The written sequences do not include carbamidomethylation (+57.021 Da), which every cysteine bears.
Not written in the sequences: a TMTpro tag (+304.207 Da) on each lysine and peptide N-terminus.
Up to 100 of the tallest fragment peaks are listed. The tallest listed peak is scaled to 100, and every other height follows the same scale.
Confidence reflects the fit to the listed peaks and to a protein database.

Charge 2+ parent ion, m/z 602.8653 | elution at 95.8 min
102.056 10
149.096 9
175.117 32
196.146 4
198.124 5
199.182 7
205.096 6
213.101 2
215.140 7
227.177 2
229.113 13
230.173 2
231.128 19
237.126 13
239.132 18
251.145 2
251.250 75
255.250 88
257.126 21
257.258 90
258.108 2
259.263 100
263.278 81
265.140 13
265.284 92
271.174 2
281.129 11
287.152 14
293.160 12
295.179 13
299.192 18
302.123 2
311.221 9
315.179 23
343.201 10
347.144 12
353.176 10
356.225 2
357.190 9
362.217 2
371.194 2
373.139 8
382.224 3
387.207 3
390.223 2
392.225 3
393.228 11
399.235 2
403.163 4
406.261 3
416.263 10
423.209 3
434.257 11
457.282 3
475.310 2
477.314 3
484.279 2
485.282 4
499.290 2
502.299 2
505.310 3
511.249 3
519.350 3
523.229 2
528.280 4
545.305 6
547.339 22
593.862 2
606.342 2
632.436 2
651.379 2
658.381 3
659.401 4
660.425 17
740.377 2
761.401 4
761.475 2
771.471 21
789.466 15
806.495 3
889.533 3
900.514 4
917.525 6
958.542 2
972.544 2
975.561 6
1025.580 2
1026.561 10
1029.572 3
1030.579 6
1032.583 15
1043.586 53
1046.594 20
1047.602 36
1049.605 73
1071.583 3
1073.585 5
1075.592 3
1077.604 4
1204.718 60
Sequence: ELIEQLR [0.90]
PTMs: only the fixed ones; Molecular formula: C47[13C]7H94N12[15N]2O16; Calculated mass: 1203.7148 Da; Precursor mass error: +1.1 ppm; Explained intensity: 17%; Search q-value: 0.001; Residues the ladder does not order: none
Ions assigned:
  1204.72 prec
  175.12 y1
  547.34 b2
  771.47 y6
  660.43 b3
  789.47 b4
  434.26 b1
  416.26 y3
  102.06 immonium E
  917.53 b5
  545.31 y4
  528.28 y4-NH3
  519.35 a2
  889.53 a5
  658.38 y5
  406.26 a1
  761.48 a4
  271.17 y2-NH3
  399.24 y3-NH3
  632.44 a3
  593.86 prec-H2O(2+)

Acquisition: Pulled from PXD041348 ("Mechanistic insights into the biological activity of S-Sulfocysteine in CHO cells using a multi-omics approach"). The sample comes from Cricetulus griseus. enzyme=trypsin. The mass spectrometer was timsTOF Pro.